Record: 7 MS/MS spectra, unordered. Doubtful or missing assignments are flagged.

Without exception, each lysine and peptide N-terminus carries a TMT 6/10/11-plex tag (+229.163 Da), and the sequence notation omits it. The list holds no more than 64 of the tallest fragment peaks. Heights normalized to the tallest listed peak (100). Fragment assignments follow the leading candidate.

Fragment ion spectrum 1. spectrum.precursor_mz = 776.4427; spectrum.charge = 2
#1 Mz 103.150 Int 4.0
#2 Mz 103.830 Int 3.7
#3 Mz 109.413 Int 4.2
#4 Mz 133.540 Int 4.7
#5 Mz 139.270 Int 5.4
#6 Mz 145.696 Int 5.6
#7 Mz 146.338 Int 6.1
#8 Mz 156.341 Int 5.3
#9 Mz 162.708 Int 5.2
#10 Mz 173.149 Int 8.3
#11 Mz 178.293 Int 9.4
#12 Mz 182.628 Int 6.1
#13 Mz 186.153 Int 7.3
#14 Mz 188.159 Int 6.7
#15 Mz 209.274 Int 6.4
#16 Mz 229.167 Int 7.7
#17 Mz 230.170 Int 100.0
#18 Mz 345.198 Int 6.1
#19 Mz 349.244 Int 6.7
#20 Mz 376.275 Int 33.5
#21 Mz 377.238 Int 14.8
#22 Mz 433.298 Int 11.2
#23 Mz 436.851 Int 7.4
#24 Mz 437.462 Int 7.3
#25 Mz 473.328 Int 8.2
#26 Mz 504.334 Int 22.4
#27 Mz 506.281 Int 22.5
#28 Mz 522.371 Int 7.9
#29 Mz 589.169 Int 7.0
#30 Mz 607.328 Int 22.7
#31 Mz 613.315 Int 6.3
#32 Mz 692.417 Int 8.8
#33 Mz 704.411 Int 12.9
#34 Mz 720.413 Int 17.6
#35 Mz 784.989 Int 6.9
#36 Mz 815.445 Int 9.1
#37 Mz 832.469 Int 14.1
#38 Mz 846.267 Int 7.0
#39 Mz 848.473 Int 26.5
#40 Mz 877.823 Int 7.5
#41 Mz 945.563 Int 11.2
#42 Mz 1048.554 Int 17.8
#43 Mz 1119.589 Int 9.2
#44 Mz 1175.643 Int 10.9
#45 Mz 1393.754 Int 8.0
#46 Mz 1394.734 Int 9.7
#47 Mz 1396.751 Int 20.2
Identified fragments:
- y1 +K, 376.275
- y2 +G, 433.298
- y3 +A, 504.334
- y5 +AQ[+0.9840], 704.411
- y6 +Q, 832.469
- y7 +L, 945.563
- y9 +ET, 1175.643
- b1 +F, 377.238
- b2 +E, 506.281
- b3 +T, 607.328
- b4 +L, 720.413
- b5 +Q, 848.473
- b7 +AQ[+0.9840], 1048.554
- b8 +A, 1119.589
- y6-NH3, 815.445
- a1, 349.244
- a4, 692.417
- intact tag, 230.170
Match: FETLQAQ[+0.9840]AGK
Assignment confidence: confident, 98%
Runners-up: none close
Molecular formula: C64[13C]8H116N14[15N]2O21
Monoisotopic mass: 1550.8710 Da
Precursor mass error: -0.1 ppm
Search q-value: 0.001
From protein: Keratin, type II cytoskeletal 7 (KRT86, A0A8I3PV96)
Residues the ladder does not order: A6-Q7

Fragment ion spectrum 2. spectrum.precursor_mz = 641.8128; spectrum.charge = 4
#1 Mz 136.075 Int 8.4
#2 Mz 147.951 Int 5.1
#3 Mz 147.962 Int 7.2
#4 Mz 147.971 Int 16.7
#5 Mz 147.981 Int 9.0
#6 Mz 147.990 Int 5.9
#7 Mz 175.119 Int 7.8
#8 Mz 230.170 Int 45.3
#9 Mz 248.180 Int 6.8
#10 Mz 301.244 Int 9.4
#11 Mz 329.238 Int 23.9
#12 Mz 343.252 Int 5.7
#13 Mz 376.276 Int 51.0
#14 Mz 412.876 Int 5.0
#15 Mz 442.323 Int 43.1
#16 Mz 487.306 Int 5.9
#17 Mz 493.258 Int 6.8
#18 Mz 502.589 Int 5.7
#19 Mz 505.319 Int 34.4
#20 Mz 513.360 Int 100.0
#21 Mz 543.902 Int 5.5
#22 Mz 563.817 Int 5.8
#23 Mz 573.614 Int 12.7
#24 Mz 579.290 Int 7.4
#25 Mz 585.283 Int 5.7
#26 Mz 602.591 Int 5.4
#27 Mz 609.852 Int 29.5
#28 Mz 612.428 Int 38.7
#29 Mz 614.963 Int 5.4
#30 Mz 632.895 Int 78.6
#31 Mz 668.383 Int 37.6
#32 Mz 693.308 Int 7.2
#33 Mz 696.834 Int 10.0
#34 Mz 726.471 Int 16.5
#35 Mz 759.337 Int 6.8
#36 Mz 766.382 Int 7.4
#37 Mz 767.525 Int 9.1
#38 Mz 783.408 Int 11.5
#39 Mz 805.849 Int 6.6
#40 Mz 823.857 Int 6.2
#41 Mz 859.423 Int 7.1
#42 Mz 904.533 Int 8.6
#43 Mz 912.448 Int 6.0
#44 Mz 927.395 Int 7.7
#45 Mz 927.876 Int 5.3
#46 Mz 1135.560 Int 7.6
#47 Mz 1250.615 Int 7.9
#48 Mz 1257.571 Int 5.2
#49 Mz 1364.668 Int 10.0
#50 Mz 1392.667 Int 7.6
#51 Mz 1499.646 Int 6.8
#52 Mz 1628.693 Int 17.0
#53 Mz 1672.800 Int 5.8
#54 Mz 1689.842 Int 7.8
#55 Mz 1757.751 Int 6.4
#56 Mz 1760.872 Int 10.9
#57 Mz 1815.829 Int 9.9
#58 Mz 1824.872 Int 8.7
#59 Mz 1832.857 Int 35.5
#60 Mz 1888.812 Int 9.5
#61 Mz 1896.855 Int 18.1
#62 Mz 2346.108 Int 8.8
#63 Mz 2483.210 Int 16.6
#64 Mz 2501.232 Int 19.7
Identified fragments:
- y1 +K, 376.276
- y2 +E, 505.319
- y3 +Y, 668.383
- y4 +D, 783.408
- y5 +E, 912.448
- b1 +V, 329.238
- b2 +L, 442.323
- b3 +A, 513.360
- b4 +V, 612.428
- b5 +N, 726.471
- b8 +QE[+37.9469]N, 1135.560
- b10 +EQ, 1392.667
- b14, 1896.855
- y2-H2O, 487.306
- y4-NH3, 766.382
- y13-CH4SO, 1888.812
- b14-CH4SO, 1832.857
- a1, 301.244
- a10, 1364.668
- Imm-Y, 136.075
- intact tag, 230.170
Match: VLAVNQENEQLM[+15.9949]EDYEK with a calcium ion in place of two protons (+37.947 Da) (unlocalised)
Assignment confidence: fairly confident, 90%
Runners-up: none close
From protein: F-actin cross-linking protein (ACTN1, A0A8I3RT50)

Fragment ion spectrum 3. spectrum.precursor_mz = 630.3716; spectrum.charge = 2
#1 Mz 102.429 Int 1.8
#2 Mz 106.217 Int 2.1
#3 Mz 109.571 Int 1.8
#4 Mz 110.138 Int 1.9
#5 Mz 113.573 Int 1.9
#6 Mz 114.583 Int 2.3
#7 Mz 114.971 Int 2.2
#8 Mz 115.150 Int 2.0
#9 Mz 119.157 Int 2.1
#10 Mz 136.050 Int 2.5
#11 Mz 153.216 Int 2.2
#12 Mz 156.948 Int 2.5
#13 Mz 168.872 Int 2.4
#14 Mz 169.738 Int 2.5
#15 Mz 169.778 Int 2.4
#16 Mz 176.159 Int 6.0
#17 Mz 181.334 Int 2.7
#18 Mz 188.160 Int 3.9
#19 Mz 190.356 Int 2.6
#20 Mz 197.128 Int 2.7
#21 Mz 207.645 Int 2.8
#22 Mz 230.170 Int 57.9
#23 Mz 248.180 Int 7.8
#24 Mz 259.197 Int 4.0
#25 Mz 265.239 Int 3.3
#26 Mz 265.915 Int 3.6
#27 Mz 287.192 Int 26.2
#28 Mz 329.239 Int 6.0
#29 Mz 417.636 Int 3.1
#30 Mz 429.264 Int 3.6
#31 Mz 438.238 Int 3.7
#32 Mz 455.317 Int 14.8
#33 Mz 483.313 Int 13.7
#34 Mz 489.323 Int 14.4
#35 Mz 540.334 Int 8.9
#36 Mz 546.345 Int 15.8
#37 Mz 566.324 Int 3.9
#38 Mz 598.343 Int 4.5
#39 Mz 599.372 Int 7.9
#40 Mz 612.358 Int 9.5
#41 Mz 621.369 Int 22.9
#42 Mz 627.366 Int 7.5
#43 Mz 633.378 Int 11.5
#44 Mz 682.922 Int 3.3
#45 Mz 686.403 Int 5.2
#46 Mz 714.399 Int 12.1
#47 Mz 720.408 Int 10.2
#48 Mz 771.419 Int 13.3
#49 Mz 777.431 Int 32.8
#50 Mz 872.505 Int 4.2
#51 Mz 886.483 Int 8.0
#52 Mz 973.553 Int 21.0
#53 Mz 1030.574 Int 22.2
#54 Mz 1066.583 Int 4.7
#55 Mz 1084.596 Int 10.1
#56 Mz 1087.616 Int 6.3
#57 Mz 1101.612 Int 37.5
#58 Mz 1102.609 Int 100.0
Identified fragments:
- y2 +P[+15.9949]K, 489.323
- y3 +G, 546.345
- y4 +S, 633.378
- y5 +S, 720.408
- y6 +G, 777.431
- y8 +PV, 973.553
- b1 +G, 287.192
- b3 +PV, 483.313
- b4 +G, 540.334
- b5 +S, 627.366
- b6 +S, 714.399
- b7 +G, 771.419
- a1, 259.197
- a3, 455.317
- a5, 599.372
- a6, 686.403
- parent-H2O 2+, 621.369
- intact tag, 230.170
Match: GPVGSSGP[+15.9949]K
Assignment confidence: fairly confident, 90%
Runners-up: none close
Molecular formula: C49[13C]8H96N12[15N]2O17
Monoisotopic mass: 1258.7287 Da
Precursor mass error: -0.0 ppm
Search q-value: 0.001
From protein: Collagen type V alpha 2 chain (COL5A2, A0A8C0N620)
Residues the ladder does not order: P2-V3, P8-K9

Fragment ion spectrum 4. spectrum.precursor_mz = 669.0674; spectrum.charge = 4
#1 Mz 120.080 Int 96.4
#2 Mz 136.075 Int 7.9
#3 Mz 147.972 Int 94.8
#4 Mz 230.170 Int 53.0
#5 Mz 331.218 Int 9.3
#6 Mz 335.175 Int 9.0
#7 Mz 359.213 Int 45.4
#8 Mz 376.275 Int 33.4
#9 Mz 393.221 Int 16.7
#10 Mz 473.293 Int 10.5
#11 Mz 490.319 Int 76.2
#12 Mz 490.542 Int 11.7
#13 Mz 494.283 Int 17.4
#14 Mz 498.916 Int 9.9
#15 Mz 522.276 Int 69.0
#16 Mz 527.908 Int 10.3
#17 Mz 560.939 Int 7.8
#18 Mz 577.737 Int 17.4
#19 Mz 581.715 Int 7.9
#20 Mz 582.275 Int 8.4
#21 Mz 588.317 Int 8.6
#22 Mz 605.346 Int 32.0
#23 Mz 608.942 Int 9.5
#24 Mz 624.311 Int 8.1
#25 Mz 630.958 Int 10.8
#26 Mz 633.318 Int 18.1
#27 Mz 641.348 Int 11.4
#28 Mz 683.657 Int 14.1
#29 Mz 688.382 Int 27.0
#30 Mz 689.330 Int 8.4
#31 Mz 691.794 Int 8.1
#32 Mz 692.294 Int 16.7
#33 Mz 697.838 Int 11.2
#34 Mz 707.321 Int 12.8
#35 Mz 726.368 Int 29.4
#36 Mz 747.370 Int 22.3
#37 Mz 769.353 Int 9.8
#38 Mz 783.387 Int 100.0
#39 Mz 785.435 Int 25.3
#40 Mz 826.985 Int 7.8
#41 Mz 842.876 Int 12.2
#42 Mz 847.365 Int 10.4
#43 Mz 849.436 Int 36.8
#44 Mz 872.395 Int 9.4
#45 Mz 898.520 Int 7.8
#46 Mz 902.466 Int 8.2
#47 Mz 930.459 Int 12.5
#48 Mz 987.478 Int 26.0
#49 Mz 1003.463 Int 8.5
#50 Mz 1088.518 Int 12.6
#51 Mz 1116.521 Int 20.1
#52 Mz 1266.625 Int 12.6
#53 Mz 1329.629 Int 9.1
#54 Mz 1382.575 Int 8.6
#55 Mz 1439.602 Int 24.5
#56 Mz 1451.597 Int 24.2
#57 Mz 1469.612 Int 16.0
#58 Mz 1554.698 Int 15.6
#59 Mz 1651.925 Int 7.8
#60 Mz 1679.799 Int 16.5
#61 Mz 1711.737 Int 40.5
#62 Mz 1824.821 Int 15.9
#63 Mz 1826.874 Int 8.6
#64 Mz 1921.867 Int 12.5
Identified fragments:
- y1 +K, 376.275
- y2 +N, 490.319
- y3 +D, 605.346
- y5 +PM[+15.9949], 849.436
- y13 2+, 872.395
- b1 +E, 359.213
- b2 +Y, 522.276
- b4 +FG, 726.368
- b5 +G, 783.387
- b6 +F, 930.459
- b7 +G, 987.478
- b8 +E, 1116.521
- b10 +VE[+37.9469], 1382.575
- b11 +S, 1469.612
- b13 +IE, 1711.737
- b14 +L, 1824.821
- b15 +P, 1921.867
- y2-NH3, 473.293
- y3-NH3, 588.317
- y4-CH4SO, 688.382
- y5-CH4SO, 785.435
- y6-CH4SO, 898.520
- y13-CH4SO, 1679.799
- y14-CH4SO, 1826.874
- b11-H2O, 1451.597
- a1, 331.218
- a2, 494.283
- a3, 641.348
- a6, 902.466
- a8, 1088.518
- Imm-F, 120.080
- Imm-Y, 136.075
- intact tag, 230.170
Match: EYFGGFGEVESIELPM[+15.9949]DNK plus a calcium ion in place of two protons (+37.947 Da), site not determined
Assignment confidence: leaning, 65%
Runners-up: EYFGGFGEVESIELP[+15.9949]MDNK with a calcium ion in place of two protons (+37.947 Da) (unlocalised) (doubtful, 25%)

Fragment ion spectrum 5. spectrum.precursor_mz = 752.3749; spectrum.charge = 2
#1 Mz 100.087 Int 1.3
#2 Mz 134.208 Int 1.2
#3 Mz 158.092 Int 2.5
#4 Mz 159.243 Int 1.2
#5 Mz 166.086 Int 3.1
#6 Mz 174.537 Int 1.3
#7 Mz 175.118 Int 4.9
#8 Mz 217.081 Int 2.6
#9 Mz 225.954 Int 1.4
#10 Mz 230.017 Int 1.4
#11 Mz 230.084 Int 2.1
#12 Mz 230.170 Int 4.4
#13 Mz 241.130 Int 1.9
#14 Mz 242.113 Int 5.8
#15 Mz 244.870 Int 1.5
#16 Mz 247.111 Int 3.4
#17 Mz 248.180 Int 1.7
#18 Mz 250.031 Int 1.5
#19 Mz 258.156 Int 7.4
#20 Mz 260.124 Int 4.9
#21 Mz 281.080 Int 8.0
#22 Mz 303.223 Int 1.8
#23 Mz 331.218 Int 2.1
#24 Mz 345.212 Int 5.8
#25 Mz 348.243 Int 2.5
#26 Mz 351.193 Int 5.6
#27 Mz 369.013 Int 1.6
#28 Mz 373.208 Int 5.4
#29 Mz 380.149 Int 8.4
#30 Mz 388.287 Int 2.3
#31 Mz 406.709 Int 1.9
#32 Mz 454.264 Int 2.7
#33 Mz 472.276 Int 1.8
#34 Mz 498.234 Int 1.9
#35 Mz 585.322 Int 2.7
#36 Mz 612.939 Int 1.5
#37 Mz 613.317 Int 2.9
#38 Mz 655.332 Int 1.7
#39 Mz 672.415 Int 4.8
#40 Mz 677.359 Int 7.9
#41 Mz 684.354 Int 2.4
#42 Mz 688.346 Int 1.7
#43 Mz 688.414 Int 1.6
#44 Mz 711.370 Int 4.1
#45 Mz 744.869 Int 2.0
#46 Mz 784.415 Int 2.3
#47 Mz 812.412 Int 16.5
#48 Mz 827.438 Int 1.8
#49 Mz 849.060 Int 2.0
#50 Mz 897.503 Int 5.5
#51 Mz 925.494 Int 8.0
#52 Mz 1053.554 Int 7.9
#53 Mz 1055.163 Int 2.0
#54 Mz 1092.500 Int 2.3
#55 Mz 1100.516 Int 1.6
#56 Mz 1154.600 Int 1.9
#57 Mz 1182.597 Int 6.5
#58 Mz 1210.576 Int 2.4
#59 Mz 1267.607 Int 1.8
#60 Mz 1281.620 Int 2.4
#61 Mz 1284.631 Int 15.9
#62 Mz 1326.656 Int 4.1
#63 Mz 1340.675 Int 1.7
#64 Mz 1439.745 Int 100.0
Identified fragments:
- y1 +R, 175.118
- b1 +T, 331.218
- b3 +H[+15.9949]E, 613.317
- b4 +A, 684.354
- b5 +Q, 812.412
- b5 2+, 406.709
- b6 +I, 925.494
- b7 +Q, 1053.554
- b8 +E, 1182.597
- y1-NH3, 158.092
- y2-CH4SO, 258.156
- y7-CH4SO, 827.438
- a1, 303.223
- a3, 585.322
- a5, 784.415
- a6, 897.503
- a8, 1154.600
- intact tag, 230.170
Match: TH[+15.9949]EAQIQEM[+15.9949]R
Assignment confidence: leaning, 75%
Runners-up: another sequence or form (doubtful, 25%)

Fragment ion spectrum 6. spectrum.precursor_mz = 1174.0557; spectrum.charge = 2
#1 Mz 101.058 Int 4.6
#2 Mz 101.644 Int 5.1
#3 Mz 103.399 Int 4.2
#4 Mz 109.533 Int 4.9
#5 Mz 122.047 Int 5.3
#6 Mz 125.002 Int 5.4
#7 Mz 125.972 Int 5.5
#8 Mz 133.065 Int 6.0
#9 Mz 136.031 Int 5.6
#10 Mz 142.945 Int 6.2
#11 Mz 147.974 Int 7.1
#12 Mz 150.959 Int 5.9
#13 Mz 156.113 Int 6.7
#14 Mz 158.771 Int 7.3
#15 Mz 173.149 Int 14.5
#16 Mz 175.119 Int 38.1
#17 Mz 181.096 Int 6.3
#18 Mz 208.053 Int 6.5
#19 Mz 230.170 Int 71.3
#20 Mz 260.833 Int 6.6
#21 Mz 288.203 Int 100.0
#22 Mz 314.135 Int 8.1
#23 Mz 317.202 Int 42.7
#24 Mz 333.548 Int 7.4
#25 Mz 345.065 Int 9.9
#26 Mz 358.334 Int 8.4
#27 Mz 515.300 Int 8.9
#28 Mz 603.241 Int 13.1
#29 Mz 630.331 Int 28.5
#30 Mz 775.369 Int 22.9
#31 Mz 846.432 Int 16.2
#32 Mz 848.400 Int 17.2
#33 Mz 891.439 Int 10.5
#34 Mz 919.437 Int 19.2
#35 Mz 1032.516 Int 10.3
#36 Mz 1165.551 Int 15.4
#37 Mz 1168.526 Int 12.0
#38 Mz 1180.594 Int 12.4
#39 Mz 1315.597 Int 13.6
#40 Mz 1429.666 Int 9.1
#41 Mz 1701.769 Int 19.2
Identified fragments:
- y1 +R, 175.119
- y2 +I, 288.203
- y7, 775.369
- y10 +TYE, 1168.526
- y11 +F, 1315.597
- b1 +S, 317.202
- b3 +PT, 515.300
- b4 +D, 630.331
- b5 +W[+31.9898], 848.400
- b6 +A, 919.437
- b7 +L, 1032.516
- a6, 891.439
- parent-NH3 2+, 1165.551
- int(PTD), 314.135
- int(PTDW[+31.9898]A), 603.241
- intact tag, 230.170
Match: SPTDW[+31.9898]ALFTYEGNSNDIR
Assignment confidence: fairly confident, 90%
Runners-up: none close
Molecular formula: C100[13C]4H152N25[15N]O36
Monoisotopic mass: 2346.0967 Da
Precursor mass error: +0.1 ppm
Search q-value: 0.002
Residues the ladder does not order: P2-T3, T9-E11, G12-D16

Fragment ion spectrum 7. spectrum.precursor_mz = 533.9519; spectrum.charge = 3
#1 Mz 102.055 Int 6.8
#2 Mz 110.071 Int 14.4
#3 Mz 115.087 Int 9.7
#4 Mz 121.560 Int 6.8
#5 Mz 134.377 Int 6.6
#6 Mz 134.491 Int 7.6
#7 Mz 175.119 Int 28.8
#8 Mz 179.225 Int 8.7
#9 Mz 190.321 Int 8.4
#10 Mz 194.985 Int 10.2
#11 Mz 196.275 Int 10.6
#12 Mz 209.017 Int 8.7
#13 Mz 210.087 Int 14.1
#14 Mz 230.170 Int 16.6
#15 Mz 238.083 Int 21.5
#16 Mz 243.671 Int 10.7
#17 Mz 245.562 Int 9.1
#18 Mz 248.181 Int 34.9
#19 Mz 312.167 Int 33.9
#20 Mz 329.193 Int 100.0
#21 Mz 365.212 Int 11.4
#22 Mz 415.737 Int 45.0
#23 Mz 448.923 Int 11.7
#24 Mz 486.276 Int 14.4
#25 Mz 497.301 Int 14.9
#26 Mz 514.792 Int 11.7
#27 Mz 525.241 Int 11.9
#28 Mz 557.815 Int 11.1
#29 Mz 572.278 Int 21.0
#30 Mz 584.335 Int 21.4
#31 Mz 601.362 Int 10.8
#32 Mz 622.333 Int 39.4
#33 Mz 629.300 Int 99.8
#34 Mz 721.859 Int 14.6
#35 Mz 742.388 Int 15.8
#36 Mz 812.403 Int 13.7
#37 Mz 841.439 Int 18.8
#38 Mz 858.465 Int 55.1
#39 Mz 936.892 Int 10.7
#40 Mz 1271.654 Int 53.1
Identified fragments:
- y1 +R, 175.119
- y3 +PG, 329.193
- y6 +GGE, 572.278
- y7 +G, 629.300
- y8 +I, 742.388
- b3 +RQS, 601.362
- b4 2+ +Q, 365.212
- b5 +E, 858.465
- b6 2+ +I, 486.276
- b7 2+ +G, 514.792
- b10 +GGE, 1271.654
- y3-NH3, 312.167
- b2-NH3, 497.301
- b3-NH3, 584.335
- b5-NH3, 841.439
- Imm-E, 102.055
- intact tag, 230.170
Match: RQSQEIGGGEPGR
Assignment confidence: confident, 99%
Runners-up: none close
Molecular formula: C62[13C]4H111N22[15N]O23
Monoisotopic mass: 1598.8328 Da
Precursor mass error: +0.7 ppm
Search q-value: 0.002
From protein: LIM domain and actin binding 1 (LIMA1, A0A8C0PHB9)
Termini: one end was not made by the enzyme
Residues the ladder does not order: R1-S3, G8-E10, P11-G12

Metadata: Derived from Canis lupus familiaris. enzyme=trypsin. Tandem mass spectra were obtained on Orbitrap Fusion Lumos.